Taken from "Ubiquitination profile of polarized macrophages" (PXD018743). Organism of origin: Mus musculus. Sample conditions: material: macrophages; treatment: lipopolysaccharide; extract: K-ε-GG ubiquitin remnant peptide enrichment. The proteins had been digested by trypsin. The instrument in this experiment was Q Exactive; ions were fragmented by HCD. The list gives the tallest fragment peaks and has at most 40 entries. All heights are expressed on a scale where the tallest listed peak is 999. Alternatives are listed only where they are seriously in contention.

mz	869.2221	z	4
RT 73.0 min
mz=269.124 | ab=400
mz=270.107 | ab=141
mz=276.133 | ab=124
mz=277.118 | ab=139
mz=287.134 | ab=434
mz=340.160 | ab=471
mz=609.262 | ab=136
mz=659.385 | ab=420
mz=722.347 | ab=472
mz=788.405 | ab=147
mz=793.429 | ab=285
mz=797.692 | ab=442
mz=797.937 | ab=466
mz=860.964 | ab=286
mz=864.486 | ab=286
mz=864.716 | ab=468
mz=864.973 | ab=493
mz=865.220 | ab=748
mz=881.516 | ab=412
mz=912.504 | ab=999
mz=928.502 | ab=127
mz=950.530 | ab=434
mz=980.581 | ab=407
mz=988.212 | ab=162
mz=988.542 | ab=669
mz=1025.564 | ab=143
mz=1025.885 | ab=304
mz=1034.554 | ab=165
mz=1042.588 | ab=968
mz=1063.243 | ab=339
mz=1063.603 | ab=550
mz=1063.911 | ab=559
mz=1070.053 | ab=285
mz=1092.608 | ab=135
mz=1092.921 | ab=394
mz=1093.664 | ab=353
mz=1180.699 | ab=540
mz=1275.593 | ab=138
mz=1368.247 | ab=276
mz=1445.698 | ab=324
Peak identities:
881.516 → y8
980.581 → y9
1093.664 → y10
1180.699 → y11
659.385 → y12(2+)
1042.588 → y19(2+)
864.486 → y24(3+)
1368.247 → y26(2+)
912.504 → y26(3+)
988.212 → y28(3+)
1063.243 → y30(3+)
797.692 → y30(4+)
287.134 → b3
269.124 → b3-18
270.107 → b3-17
609.262 → b6-17
722.347 → b7-17
1070.053 → b21-18(2+)
864.716 → p-18(4+)
864.973 → p-17(4+)
340.160 → internal PQN
797.937 → y30(4+) M+1
865.220 → p-17(4+) M+1
Proposed peptide: QASPQNLGSSGLLHPQMSPLLHSLVGQHILSVK 0.90
Modifications: none
Formula: C153H253N45O45S
Calculated mass: 3472.8613 Da
Error: -0.6 ppm
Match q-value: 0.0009
Taxon: Mus musculus
Residues the ladder does not order: Q1-S3, P4-Q5, N6-L7, G8-S9, S10-H14, P15-L21, G26-K33